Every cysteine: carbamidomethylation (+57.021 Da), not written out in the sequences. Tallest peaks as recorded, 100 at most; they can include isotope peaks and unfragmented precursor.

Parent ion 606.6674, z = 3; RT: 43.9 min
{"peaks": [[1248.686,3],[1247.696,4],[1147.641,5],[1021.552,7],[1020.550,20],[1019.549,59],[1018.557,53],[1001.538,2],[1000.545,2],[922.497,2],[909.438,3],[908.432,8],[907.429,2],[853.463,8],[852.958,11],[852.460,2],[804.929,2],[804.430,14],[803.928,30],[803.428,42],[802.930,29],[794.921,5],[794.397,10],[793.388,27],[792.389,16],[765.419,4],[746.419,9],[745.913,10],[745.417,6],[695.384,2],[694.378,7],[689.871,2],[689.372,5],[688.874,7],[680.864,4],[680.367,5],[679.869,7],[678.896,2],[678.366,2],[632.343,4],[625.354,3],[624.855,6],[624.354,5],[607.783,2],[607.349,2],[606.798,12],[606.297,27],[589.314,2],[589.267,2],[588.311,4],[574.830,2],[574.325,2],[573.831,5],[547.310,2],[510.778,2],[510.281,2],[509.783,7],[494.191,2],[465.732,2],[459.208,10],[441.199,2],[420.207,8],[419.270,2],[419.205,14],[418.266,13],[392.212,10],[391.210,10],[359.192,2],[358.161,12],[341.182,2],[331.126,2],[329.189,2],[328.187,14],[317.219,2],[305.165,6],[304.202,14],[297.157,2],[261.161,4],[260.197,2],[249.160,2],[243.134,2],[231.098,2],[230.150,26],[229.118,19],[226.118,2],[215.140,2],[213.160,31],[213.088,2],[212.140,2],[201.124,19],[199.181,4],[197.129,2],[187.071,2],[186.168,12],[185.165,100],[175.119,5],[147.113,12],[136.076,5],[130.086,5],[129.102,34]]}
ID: not identified

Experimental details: The biological material was derived from Synechocystis sp. PCC 6803 substr. GT-I. Conditions of this sample: strain: PCC 6803 substrain GT-I; material: cells; medium: BG-11; setting: turbidostat photobioreactor, artificial day-night light regime, 7% CO2. Proteolysis: trypsin. The instrument in this experiment was Q Exactive HF; ions were fragmented by HCD.